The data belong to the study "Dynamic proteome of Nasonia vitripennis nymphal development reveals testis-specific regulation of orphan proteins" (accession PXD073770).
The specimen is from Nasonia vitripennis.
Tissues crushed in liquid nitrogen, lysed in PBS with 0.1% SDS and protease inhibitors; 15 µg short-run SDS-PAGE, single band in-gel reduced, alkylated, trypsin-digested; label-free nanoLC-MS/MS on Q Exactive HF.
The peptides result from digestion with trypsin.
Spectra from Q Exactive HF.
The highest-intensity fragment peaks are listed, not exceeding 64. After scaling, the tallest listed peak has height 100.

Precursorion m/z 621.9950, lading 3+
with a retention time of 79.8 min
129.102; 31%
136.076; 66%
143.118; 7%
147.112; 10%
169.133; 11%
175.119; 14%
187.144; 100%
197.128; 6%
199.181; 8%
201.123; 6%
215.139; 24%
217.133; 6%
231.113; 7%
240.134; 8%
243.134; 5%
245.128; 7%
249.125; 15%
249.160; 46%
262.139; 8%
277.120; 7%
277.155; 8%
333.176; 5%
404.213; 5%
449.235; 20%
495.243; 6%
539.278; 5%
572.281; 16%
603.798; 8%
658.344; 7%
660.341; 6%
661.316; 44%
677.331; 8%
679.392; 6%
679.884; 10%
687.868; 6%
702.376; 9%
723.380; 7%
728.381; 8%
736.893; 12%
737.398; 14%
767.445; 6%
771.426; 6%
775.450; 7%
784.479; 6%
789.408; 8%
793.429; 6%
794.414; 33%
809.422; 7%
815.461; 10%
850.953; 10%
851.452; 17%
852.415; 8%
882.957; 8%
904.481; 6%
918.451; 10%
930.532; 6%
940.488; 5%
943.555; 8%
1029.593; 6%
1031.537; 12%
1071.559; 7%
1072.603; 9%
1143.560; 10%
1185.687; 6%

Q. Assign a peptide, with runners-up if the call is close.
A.
1. YLDDATLEKLANIAADK (99%)

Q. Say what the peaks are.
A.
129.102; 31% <y1-H2O>
136.076; 66% <immonium Y>
143.118; 7% <?>
147.112; 10% <y1>
169.133; 11% <?>
175.119; 14% <?>
187.144; 100% <?>
197.128; 6% <?>
199.181; 8% <?>
201.123; 6% <?>
215.139; 24% <?>
217.133; 6% <?>
231.113; 7% <?>
240.134; 8% <?>
243.134; 5% <?>
245.128; 7% <?>
249.125; 15% <?>
249.160; 46% <a2>
262.139; 8% <y2>
277.120; 7% <?>
277.155; 8% <b2>
333.176; 5% <y3>
404.213; 5% <y4>
449.235; 20% <?>
495.243; 6% <?>
539.278; 5% <?>
572.281; 16% <?>
603.798; 8% <?>
658.344; 7% <?>
660.341; 6% <?>
661.316; 44% <?>
677.331; 8% <?>
679.392; 6% <y13++>
679.884; 10% <?>
687.868; 6% <?>
702.376; 9% <y7>
723.380; 7% <?>
728.381; 8% <y14-NH3++>
736.893; 12% <y14++>
737.398; 14% <y14++ 13C>
767.445; 6% <?>
771.426; 6% <?>
775.450; 7% <?>
784.479; 6% <?>
789.408; 8% <?>
793.429; 6% <?>
794.414; 33% <y15++>
809.422; 7% <?>
815.461; 10% <y8>
850.953; 10% <y16++>
851.452; 17% <y16++ 13C>
852.415; 8% <?>
882.957; 8% <?>
904.481; 6% <?>
918.451; 10% <?>
930.532; 6% <?>
940.488; 5% <?>
943.555; 8% <y9>
1029.593; 6% <?>
1031.537; 12% <?>
1071.559; 7% <?>
1072.603; 9% <y10>
1143.560; 10% <?>
1185.687; 6% <y11>

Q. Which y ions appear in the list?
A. y1, y2, y3, y4, y7, y8, y9, y10, y11, y13, y14, y15 and y16.

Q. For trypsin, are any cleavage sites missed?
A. Count: 1. Location: after K9.

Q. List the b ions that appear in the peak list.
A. b2.